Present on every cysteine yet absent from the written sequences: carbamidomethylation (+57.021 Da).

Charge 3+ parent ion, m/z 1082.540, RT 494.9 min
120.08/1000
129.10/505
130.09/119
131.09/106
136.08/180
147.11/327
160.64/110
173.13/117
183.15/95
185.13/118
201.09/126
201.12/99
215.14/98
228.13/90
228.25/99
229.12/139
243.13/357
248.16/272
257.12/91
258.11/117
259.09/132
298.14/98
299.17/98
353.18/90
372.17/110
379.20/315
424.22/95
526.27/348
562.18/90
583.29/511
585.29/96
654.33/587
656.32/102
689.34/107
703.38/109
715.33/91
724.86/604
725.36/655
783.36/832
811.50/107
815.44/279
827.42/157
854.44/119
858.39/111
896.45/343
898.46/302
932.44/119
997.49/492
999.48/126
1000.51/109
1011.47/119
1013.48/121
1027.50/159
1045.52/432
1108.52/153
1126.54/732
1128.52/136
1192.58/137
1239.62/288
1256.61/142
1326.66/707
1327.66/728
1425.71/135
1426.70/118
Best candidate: LDNNKELAFFANALEEVSIETIEAGFMTK selected as M+1
Probability correct: 0.90
Mods: none
Intensity explained: 80%
Bonds covered: 21 of 28
Observed mass: 3244.598 Da (M+1 peak)
Order taken from the database: L1-D2, N3-K5, E6-L7, A11-N12, L14-E16
Peak assignments: y1 = 147.11; y2 = 248.16; y3 = 379.20; y4 = 526.27; y5 = 583.29; y6 = 654.33; y7 = 783.36; y8 = 896.45; y9 = 997.49; y10 = 1126.54; y11 = 1239.62; y12 = 1326.66; y13 = 1425.71; b2 = 229.12; b5 = 585.29; b7 = 827.42; b8 = 898.46; b9 = 1045.52; b10 = 1192.58; b12²⁺ = 689.34; b13²⁺ = 724.86; y1-H2O = 129.10; y1-NH3 = 130.09; y10-H2O = 1108.52; b9-H2O = 1027.50; a2 = 201.12; LA internal = 185.13; EA internal = 201.09; TI internal = 215.14; EL internal = 243.13; ANA internal = 257.12; EAG internal = 258.11; EE internal = 259.09; LEE internal = 372.17; imm. F = 120.08; b13²⁺+i = 725.36; y12+i = 1327.66

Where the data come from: Biological source: Homo sapiens. Recorded for this sample: material: ejaculated spermatozoa. Digestion: trypsin. For these spectra the fragmentation method was HCD.